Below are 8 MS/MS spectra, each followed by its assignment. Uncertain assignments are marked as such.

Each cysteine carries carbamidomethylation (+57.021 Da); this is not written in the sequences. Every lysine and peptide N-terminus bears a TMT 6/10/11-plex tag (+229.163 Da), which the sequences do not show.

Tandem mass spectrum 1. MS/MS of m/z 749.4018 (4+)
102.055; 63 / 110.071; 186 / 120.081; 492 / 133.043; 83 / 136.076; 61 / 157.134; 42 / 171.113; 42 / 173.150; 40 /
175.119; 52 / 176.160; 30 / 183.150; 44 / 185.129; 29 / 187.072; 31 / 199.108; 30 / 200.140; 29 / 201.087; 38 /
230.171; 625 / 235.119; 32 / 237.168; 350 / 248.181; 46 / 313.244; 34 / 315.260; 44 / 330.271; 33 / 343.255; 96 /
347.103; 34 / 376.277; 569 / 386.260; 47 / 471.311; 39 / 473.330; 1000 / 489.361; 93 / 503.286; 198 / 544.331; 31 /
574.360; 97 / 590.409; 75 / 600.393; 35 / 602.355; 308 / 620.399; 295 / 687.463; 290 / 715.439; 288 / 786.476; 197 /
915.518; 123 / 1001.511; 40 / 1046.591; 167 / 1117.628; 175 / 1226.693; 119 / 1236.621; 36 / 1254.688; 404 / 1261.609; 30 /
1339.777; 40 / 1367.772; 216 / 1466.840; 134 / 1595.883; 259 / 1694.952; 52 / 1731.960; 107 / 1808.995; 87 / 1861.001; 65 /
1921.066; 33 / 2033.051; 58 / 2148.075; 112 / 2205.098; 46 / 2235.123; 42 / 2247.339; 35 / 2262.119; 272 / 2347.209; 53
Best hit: LCVIAECGELKEGDDGGIFPK (confidence 0.99)
Modifications: only the fixed ones
Elemental formula: C123[13C]12H219N28[15N]3O40S2
Matched intensity: 66%
Peaks accounted for: immonium E 102.055; immonium F 120.081; immonium C(cam) 133.043; internal-IA-CO 157.134; internal-GI 171.113; internal-IA 185.129; internal-GE 187.072; internal-AE 201.087; cleaved tag 230.171; y2++ 237.168; a1 315.260; b1 343.255; internal-ECG 347.103; y1 376.277; y2 473.330; b2 503.286; internal-KEG 544.331; a3 574.360; internal-ELK 600.393; b3 602.355; y3 620.399; b4 715.439; b5 786.476; b6 915.518; b9 1261.609; b11 1731.960; b12 1861.001; b14 2033.051; b15 2148.075; b16 2205.098; b17 2262.119

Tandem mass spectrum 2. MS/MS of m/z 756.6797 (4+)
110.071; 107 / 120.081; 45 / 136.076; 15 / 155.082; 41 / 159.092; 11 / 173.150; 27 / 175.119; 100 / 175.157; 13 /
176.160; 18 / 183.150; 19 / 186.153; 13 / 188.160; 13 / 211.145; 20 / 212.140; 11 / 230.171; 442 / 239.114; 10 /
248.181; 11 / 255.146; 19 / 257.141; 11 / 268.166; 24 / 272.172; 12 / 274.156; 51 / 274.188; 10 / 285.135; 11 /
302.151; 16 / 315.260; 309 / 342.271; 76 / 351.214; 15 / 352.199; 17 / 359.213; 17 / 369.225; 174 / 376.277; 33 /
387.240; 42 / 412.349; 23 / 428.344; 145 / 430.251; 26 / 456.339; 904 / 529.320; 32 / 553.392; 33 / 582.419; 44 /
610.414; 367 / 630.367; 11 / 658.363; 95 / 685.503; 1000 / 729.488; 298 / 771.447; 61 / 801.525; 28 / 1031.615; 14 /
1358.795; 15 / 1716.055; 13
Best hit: EAVELPLTHFELYKQIGIDPPR (confidence 0.90)
Modifications: only the fixed ones
Elemental formula: C135[13C]8H225N31[15N]2O38
Matched intensity: 24%
Peaks accounted for: immonium H 110.071; immonium F 120.081; immonium Y 136.076; y1 175.119; cleaved tag 230.171; y2-NH3 255.146; y2 272.172; y3-H2O 351.214; y3-NH3 352.199; b1 359.213; y3 369.225; b2 430.251; b3 529.320; a4 630.367; b4 658.363; b5 771.447

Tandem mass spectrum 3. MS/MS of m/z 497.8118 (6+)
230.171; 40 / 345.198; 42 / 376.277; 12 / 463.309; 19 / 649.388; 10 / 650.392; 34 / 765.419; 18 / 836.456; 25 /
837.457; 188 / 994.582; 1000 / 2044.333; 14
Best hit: EATNPPVIQEEKPKKK (confidence 0.60)
Peaks accounted for: cleaved tag 230.171; y1 376.277; y9 2044.333

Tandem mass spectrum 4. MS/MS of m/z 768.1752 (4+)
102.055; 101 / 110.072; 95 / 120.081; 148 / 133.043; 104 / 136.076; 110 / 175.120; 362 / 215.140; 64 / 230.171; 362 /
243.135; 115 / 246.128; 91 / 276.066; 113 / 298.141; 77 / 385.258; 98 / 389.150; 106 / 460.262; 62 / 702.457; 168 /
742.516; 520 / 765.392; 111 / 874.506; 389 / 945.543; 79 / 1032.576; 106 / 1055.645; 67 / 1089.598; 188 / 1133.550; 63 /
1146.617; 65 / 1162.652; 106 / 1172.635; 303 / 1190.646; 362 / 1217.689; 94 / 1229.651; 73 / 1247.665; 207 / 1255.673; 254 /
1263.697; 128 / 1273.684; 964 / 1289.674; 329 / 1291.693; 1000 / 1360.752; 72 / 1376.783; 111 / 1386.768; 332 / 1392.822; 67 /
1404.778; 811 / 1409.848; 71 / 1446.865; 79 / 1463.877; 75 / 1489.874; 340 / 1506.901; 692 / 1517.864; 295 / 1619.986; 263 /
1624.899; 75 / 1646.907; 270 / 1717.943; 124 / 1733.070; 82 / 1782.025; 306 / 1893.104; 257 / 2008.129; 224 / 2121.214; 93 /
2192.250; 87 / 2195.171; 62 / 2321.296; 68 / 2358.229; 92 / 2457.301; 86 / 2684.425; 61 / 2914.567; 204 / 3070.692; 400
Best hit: TEISFRPNDPKSYEAYVLNIVR (confidence 0.60)
Peaks accounted for: immonium E 102.055; immonium F 120.081; immonium Y 136.076; y1 175.120; cleaved tag 230.171; b2 460.262; b6-H2O 945.543; b9 1289.674

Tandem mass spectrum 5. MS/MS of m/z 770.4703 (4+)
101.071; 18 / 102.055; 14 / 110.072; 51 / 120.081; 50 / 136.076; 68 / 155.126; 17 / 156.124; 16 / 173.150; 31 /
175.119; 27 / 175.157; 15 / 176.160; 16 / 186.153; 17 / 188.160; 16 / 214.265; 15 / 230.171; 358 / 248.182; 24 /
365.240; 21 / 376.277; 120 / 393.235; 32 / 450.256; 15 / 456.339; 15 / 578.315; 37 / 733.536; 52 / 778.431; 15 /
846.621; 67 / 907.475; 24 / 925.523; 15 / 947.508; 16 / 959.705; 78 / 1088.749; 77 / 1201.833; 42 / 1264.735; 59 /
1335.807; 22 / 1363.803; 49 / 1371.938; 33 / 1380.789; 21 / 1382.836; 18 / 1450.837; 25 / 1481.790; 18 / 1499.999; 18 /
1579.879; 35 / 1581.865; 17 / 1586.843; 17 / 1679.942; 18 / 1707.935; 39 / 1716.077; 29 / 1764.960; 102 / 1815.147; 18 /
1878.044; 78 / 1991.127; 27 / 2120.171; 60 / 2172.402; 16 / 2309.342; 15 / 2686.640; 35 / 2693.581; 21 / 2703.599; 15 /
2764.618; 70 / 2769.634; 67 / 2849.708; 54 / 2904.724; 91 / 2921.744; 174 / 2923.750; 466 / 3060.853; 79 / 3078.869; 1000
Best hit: YGQLSEKVSEQGLIEILKK (confidence 0.99)
Modifications: only the fixed ones
Elemental formula: C129[13C]16H244N28[15N]4O39
Matched intensity: 65%
Peaks accounted for: immonium Q 101.071; immonium E 102.055; immonium Y 136.076; cleaved tag 230.171; a1 365.240; y1 376.277; b1 393.235; b2 450.256; b3 578.315; y2 733.536; b5 778.431; y3 846.621; b6 907.475; y4 959.705; y5 1088.749; y6 1201.833; b7 1264.735; a8 1335.807; b8 1363.803; y8 1371.938; b9 1450.837; y9 1499.999; b10 1579.879; a11 1679.942; b11 1707.935; y11 1716.077; b12 1764.960; y12 1815.147; b13 1878.044; b14 1991.127; b15 2120.171; y13 2172.402; y18 2686.640; b18 2703.599; prec 3078.869

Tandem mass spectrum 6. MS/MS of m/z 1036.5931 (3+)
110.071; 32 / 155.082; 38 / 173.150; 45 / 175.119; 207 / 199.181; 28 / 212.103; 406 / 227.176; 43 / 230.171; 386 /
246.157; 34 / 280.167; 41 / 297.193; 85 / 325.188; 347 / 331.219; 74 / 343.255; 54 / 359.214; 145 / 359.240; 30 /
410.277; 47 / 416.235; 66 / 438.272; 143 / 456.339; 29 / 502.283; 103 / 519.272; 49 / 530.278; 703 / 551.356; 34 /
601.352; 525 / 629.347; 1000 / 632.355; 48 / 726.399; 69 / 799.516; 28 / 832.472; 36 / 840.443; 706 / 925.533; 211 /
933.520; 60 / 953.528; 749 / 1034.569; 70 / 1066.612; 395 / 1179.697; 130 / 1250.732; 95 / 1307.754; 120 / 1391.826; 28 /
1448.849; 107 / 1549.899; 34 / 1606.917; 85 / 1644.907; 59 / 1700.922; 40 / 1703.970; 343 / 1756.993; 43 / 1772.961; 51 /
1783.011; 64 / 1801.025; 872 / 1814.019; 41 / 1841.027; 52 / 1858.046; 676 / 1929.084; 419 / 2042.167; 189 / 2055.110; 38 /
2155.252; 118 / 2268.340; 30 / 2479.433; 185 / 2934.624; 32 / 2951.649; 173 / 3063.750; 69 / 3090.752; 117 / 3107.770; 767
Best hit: EGNVPNIIIAGPPGTGKTTSILCLAR (confidence 0.99)
Modifications: only the fixed ones
Elemental formula: C131[13C]8H237N35[15N]2O40S
Matched intensity: 91%
Peaks accounted for: internal-GP 155.082; y1 175.119; internal-II-CO 199.181; internal-PN 212.103; internal-II 227.176; cleaved tag 230.171; y2 246.157; internal-PNI 325.188; a1 331.219; b1 359.214; y3 359.240; b2 416.235; internal-PNII 438.272; a3 502.283; y4 519.272; b3 530.278; internal-PNIII 551.356; a4 601.352; b4 629.347; y5 632.355; b5 726.399; y7 832.472; b6 840.443; a7 925.533; y8 933.520; b7 953.528; y9 1034.569; b8 1066.612; b9 1179.697; b10 1250.732; b11 1307.754; y10 1391.826; y11 1448.849; y12 1549.899; y13 1606.917; y14 1703.970; y15-H2O 1783.011; y15 1801.025; y16-NH3 1841.027; y16 1858.046; y17 1929.084; y18 2042.167; y19 2155.252; y20 2268.340; y22 2479.433; prec 3107.770

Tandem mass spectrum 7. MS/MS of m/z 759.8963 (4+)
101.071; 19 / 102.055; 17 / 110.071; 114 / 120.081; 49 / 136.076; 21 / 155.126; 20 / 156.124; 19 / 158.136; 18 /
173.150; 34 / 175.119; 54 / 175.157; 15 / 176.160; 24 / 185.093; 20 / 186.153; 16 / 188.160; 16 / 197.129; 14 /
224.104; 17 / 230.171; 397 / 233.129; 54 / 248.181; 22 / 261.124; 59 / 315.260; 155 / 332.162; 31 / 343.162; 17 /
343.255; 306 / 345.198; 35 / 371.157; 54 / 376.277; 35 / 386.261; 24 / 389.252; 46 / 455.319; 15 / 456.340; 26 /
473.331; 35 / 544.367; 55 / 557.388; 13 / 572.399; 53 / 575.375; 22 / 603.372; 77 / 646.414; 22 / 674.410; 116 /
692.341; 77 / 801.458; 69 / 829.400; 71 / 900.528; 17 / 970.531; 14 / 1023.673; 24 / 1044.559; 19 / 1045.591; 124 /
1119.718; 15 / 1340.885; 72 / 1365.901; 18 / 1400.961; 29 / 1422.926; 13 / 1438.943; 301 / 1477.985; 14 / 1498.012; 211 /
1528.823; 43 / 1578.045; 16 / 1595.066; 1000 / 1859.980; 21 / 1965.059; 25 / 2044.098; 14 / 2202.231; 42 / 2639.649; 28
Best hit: LITEDVQGKNCLTNFHGM(+15.99)DLTR (confidence 0.80); alternatively LITEDVQGKNCLTNFH(+15.99)GMDLTR (confidence 0.10)
Peaks accounted for, assuming the first: immonium Q 101.071; immonium E 102.055; immonium H 110.071; immonium F 120.081; y1 175.119; cleaved tag 230.171; a1 315.260; b1 343.255; y3 389.252; b2 456.340; b3 557.388; b5 801.458; b6 900.528

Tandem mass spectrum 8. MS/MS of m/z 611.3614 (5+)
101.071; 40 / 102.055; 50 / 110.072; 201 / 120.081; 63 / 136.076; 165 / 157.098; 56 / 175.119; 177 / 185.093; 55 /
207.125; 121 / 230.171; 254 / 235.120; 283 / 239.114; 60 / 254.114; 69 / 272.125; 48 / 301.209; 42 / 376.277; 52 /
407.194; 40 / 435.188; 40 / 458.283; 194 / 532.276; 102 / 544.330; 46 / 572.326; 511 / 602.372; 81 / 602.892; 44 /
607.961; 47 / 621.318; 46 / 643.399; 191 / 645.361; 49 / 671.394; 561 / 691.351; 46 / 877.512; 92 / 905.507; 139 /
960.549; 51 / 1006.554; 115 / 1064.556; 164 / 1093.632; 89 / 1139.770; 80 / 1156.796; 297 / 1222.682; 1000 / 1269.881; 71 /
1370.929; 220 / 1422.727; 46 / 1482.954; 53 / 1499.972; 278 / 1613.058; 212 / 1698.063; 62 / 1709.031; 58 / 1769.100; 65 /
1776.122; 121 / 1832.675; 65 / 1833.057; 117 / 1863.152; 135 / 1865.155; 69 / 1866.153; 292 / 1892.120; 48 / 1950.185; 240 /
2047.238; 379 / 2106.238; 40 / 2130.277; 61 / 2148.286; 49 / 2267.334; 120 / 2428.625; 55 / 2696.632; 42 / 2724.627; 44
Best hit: LDNVPHTPSSYIETLPKAVKR (confidence 0.99)
Modifications: only the fixed ones
Elemental formula: C130[13C]12H233N32[15N]3O38
Matched intensity: 67%
Peaks accounted for: immonium E 102.055; immonium H 110.072; immonium Y 136.076; internal-PS-CO 157.098; y1 175.119; internal-PS 185.093; internal-PH-CO 207.125; cleaved tag 230.171; internal-PH 235.120; internal-HT 239.114; internal-PSS-H2O 254.114; internal-PSS 272.125; internal-PSSY 435.188; b2 458.283; a3 544.330; b3 572.326; prec-NH3^5 607.961; a4 643.399; b4 671.394; a6 877.512; b6 905.507; b7 1006.554; y6-NH3 1139.770; y6 1156.796; y7 1269.881; y8 1370.929; b11-H2O 1422.727; y9-NH3 1482.954; y9 1499.972; y10 1613.058; y11 1776.122; y12 1863.152; y13 1950.185; y14 2047.238; y15-H2O 2130.277; y15 2148.286; y16-H2O 2267.334

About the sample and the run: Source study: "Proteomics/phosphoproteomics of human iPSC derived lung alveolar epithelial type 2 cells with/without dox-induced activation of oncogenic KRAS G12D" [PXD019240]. The biological source of the sample is Homo sapiens. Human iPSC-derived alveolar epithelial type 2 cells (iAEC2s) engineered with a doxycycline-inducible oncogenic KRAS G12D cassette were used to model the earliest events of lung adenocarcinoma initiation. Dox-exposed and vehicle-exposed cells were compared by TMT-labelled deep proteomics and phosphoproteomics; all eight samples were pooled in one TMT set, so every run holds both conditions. Peptides were generated by digestion with trypsin. Mass spectrometer used: Q Exactive HF-X. Fragment peaks have been charge-reduced to 1+ wherever their charge could be determined.